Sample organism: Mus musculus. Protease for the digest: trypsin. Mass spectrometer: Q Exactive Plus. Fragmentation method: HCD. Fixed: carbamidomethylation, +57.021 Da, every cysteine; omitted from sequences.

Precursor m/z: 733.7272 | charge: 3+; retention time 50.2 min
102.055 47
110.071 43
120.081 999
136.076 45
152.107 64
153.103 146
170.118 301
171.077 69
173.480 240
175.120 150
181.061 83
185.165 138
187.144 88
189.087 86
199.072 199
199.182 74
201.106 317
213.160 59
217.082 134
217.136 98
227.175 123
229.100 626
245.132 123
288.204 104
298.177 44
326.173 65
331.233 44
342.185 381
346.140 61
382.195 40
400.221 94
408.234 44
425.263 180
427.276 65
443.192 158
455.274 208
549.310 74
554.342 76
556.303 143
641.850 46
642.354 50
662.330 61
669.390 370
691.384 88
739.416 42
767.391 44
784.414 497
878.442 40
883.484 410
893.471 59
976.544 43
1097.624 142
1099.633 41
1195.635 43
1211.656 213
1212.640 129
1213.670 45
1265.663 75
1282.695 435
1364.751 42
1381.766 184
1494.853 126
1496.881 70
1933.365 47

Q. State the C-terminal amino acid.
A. Arginine (R)

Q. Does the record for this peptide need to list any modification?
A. Yes. Present: hydroxyisobutyrylation on K11.

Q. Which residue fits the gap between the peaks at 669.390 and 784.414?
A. Taking the difference yields 115.024, in agreement with aspartate (D), residue mass 115.027.

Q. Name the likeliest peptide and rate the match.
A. ESFPMILVANK[hydroxyisobutyryl]VDLMHLR
Assignment confidence: fairly confident

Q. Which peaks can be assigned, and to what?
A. 120.081 = Imm-F, 229.100 = internal-PM, 784.414 = y6, 1282.695 = y10, 883.484 = y7, 342.185 = internal-PMI, 669.390 = y5, 201.106 = internal-PM-CO, 1211.656 = y9, 199.072 = b2-H2O, 1381.766 = y11, 425.263 = y3, 443.192 = b4-H2O, 175.120 = y1, 556.303 = y4, 1097.624 = y8, 185.165 = internal-LV-CO, 217.082 = b2, 1494.853 = y12, 227.175 = internal-IL, 245.132 = internal-MI, 288.204 = y2, 217.136 = internal-MI-CO, 400.221 = internal-ANK[hydroxyisobutyryl], 691.384 = y11²⁺, 189.087 = a2, 554.342 = internal-PMILV, 1265.663 = y10-NH3, 199.182 = internal-IL-CO, 549.310 = y8²⁺, 346.140 = b3-H2O, 213.160 = internal-LV, 642.354 = y10²⁺ iso1, 102.055 = a1, 641.850 = y10²⁺, 767.391 = y6-NH3, 408.234 = y3-NH3, 110.071 = Imm-H, 1364.751 = y11-NH3, 739.416 = y12-NH3²⁺

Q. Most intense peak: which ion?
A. The ion Imm-F gives the peak at m/z 120.081; it corresponds to the immonium ion of phenylalanine.

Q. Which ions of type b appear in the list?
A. b2.